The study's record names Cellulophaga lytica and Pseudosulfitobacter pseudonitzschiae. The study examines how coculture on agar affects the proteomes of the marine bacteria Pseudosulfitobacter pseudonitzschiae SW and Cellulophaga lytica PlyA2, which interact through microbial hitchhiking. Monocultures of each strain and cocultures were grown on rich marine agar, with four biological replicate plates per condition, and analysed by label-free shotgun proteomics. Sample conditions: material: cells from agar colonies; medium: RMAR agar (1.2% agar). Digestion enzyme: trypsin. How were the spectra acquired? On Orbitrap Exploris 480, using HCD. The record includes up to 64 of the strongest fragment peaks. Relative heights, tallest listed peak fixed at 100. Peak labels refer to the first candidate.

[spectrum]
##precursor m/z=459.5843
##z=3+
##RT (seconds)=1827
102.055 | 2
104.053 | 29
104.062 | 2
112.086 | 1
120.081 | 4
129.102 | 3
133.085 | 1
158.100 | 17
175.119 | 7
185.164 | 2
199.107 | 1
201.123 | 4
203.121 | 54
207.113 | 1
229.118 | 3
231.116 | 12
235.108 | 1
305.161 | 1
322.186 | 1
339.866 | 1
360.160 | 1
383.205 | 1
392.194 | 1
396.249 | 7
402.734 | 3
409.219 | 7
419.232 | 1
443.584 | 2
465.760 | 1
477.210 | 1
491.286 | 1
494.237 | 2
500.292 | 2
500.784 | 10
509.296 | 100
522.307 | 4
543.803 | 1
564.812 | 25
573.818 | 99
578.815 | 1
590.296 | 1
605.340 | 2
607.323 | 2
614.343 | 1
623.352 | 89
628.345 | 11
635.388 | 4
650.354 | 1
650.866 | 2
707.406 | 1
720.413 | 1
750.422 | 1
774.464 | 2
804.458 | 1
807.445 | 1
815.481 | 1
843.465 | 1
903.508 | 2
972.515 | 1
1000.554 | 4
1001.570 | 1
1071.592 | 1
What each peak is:
- imm. E, 102.055
- imm. M, 104.053
- imm. R-NH3, 112.086
- imm. F, 120.081
- y1+, 175.119
- int. IS, 201.123
- a2+, 203.121
- int. SF-CO, 207.113
- int. VE, 229.118
- b2+, 231.116
- int. SF, 235.108
- y2-NH3+, 305.161
- y2+, 322.186
- y8+++, 339.866
- b3+, 360.160
- int. PER, 383.205
- y3-NH3+, 392.194
- y6++, 396.249
- y3+, 409.219
- y8-H2O++, 500.292
- y8-NH3++, 500.784
- y8++, 509.296
- y4+, 522.307
- y9-H2O++, 564.812
- y9++, 573.818
- y10-H2O++, 614.343
- y10++, 623.352
- y5+, 635.388
- y6-NH3+, 774.464
- y7-NH3+, 903.508
- y8-NH3+, 1000.554
Call: MVEPERLISFR - firm
Modified residues: none; Formula: C61H101N17O17S; Monoisotopic mass: 1375.7282 Da; Intensity explained: 87%; Backbone bonds with an ion: 9 of 10; Organism: Cellulophaga lytica; Precursor neutral mass: 1375.731 Da